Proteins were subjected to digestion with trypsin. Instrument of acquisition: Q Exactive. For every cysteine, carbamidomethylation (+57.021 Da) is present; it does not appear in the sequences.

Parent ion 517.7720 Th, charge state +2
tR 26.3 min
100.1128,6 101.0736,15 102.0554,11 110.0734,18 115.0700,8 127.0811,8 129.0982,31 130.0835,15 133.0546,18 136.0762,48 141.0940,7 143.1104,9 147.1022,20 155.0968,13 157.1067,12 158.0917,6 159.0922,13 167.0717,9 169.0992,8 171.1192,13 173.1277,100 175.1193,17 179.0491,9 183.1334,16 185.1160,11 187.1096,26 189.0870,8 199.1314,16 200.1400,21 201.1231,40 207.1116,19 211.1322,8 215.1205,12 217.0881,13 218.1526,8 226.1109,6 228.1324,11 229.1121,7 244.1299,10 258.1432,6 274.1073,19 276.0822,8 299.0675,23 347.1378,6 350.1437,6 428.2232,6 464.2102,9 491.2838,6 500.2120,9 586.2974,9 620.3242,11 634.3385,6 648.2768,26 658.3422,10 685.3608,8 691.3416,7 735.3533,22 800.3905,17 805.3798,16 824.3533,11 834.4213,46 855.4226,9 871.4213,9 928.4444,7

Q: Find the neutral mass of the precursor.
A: Neutral mass: 1033.529 Da; formula: (m/z − 1.00728) × 2.

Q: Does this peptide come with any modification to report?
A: No, none to report.

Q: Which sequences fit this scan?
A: TVVDESSVAK
How sure: very strong, 99%

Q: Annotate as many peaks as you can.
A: 102.0554 -> imm. E, 173.1277 -> a2, 200.1400 -> y2-18, 201.1231 -> b2, 218.1526 -> y2, 258.1432 -> internal-SVA, 491.2838 -> y5, 620.3242 -> y6, 735.3533 -> y7, 834.4213 -> y8